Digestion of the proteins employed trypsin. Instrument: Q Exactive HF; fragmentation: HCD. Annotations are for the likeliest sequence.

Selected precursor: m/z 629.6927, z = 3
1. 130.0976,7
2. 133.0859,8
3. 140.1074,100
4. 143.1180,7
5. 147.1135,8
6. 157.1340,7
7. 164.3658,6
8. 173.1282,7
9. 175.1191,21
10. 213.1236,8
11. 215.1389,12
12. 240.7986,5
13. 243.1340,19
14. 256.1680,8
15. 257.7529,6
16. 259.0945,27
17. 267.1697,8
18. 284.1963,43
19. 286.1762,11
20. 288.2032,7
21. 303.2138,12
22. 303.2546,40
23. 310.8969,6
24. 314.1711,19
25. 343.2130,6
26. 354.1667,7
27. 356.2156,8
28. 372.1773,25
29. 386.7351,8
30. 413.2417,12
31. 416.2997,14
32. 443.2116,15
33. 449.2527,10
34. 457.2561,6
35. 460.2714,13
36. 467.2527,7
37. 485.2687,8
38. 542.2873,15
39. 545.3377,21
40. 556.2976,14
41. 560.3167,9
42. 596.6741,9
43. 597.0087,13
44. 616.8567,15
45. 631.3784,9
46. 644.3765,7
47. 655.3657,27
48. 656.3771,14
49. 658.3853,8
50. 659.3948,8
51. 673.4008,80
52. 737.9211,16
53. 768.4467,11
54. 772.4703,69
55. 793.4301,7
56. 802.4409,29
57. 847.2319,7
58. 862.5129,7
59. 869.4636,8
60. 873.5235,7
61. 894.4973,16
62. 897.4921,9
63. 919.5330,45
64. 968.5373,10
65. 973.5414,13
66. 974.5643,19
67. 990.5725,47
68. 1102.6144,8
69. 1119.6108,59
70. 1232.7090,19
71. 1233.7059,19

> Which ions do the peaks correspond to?
y1 +K	147.1135
y2 +R	303.2138
y3 +L	416.2997
y4 +E	545.3377
y5 +Q	673.4008
y6 +V	772.4703
y6 2+	386.7351
y7 +F	919.5330
y7 2+	460.2714
y8 +A	990.5725
y9 +E	1119.6108
y9 2+	560.3167
y10 +I	1232.7090
y10 2+	616.8567
y12 2+ +EI	737.9211
y13 2+ +E	802.4409
y14 2+ +K[+56.0262]	894.4973
y14 3+	596.6741
b2 +VK[+56.0262]	284.1963
b3 +E	413.2417
b4 +E	542.2873
b5 +I	655.3657
b6 +I	768.4467
b7 +E	897.4921
b7 2+	449.2527
b8 +A	968.5373
y5-NH3	656.3771
y8-NH3	973.5414
y13-H2O 2+	793.4301
b2-NH3	267.1697
int(EI-CO)	215.1389
int(EI)	243.1340
int(EE)	259.0945
int(K[+56.0262]E-CO)	286.1762
int(K[+56.0262]E)	314.1711
int(EEI-H2O)	354.1667
int(EEI)	372.1773
int(K[+56.0262]EE)	443.2116
int(K[+56.0262]EEI)	556.2976
y14 3+ isotope	597.0087
y10 isotope	1233.7059

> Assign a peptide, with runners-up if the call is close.
VK[+56.0262]EEIIEAFVQELRK
P(correct): 90%
Competing matches: -